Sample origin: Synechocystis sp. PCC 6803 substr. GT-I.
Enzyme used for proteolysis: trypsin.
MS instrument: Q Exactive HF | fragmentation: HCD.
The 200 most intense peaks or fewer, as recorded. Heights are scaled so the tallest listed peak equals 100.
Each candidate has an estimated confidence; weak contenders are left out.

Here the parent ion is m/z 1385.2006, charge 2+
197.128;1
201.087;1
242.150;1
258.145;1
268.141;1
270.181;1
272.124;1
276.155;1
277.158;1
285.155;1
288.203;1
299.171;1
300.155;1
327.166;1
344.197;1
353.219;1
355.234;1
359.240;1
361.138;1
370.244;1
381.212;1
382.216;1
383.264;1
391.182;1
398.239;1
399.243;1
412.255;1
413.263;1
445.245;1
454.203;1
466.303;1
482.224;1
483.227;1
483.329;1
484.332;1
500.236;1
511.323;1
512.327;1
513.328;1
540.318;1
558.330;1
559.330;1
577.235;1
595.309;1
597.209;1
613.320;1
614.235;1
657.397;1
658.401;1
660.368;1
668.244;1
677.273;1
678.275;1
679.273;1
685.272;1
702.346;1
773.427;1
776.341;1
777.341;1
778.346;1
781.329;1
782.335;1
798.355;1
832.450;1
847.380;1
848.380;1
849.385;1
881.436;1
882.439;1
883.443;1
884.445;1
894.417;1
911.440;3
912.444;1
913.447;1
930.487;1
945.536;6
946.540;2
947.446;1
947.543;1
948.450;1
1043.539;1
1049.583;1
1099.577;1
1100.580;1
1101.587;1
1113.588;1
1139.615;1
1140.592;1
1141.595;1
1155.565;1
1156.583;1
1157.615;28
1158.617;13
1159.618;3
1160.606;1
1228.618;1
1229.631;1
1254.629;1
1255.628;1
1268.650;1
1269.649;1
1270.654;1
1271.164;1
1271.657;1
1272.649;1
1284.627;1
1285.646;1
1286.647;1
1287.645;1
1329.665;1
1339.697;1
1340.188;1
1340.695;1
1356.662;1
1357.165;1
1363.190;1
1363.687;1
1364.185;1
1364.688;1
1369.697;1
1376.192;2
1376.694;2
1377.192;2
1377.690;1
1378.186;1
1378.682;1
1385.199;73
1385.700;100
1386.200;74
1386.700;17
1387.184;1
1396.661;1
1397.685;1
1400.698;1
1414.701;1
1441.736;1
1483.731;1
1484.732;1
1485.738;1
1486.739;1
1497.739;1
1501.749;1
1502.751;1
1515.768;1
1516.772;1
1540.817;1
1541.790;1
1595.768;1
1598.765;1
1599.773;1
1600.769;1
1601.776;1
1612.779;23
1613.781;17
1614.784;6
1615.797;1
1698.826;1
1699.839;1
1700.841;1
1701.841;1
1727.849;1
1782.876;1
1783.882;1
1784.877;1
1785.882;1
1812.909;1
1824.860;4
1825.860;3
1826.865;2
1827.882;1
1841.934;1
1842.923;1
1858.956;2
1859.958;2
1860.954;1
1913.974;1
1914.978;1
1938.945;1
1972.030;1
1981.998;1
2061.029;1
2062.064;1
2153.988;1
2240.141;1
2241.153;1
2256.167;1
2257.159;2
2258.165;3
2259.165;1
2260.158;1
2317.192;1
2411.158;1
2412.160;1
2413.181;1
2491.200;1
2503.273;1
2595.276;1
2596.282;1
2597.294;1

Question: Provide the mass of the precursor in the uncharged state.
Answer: M = (m/z − 1.00728) × 2 = 2768.387 Da.

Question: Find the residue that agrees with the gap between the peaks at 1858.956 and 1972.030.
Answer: For a gap of 113.074, the match is leucine or isoleucine (L/I), with residue mass 113.084.

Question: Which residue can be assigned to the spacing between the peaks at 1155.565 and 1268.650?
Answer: Observed difference: 113.085. Matching residue: leucine or isoleucine (L/I). Residue mass: 113.084.

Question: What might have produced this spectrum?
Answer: (pyro)-QRGEC(cam)ALIPFLTAGDPDLATTAEALR
Confidence: 0.99

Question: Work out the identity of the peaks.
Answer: 201.087 is internal AE, 268.141 is b2, 272.124 is internal AEA, 288.203 is y2, 300.155 is internal DLA, 359.240 is y3, 454.203 is b4, 597.209 is b5-NH3, 614.235 is b5, 660.368 is y6, 668.244 is b6-NH3, 685.272 is b6, 781.329 is b7-NH3, 782.335 is b7-NH3+i, 798.355 is b7, 832.450 is y8, 883.443 is a8, 884.445 is a8+i, 894.417 is b8-NH3, 911.440 is b8, 912.444 is b8+i, 913.447 is b8+2i, 945.536 is y9, 946.540 is y9+i, 947.543 is y9+2i, 1043.539 is y10-NH3, 1139.615 is y11-H2O, 1140.592 is y11-NH3, 1141.595 is y11-NH3+i, 1155.565 is b10, 1157.615 is y11, 1158.617 is y11+i, 1159.618 is y11+2i, 1254.629 is y12-H2O, 1255.628 is y12-H2O+i, 1268.650 is b11, 1269.649 is b11+i, 1270.654 is b11+2i, 1271.657 is b11+3i, 1329.665 is y13, 1369.697 is b12, 1376.192 is prec-H2O^2, 1376.694 is prec-H2O^2+i, 1377.192 is prec-H2O^2+2i, 1377.690 is prec-H2O^2+3i, 1385.199 is prec^2, 1385.700 is prec^2+i, 1386.200 is prec^2+2i, 1386.700 is prec^2+3i, 1400.698 is y14, 1483.731 is y15-H2O, 1484.732 is y15-NH3, 1485.738 is y15-NH3+i, 1486.739 is y15-NH3+2i, 1497.739 is b14, 1501.749 is y15, 1502.751 is y15+i, 1612.779 is b15, 1613.781 is b15+i, 1614.784 is b15+2i, 1615.797 is b15+3i, 1824.860 is b17, 1825.860 is b17+i, 1826.865 is b17+2i, 1827.882 is b17+3i, 1841.934 is y18-NH3, 1842.923 is y18-NH3+i, 1858.956 is y18, 1859.958 is y18+i, 1860.954 is y18+2i, 1972.030 is y19, 2411.158 is b23, 2412.160 is b23+i, 2413.181 is b23+2i, 2595.276 is b25, 2596.282 is b25+i, 2597.294 is b25+2i

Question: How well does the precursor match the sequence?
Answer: The computed m/z is 1385.1974; the error is therefore +2.3 ppm.

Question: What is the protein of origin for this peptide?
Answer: Tryptophan synthase alpha chain (trpA, P77960), residues 13 to 38.

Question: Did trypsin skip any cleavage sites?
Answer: Missed sites: 1, after R2.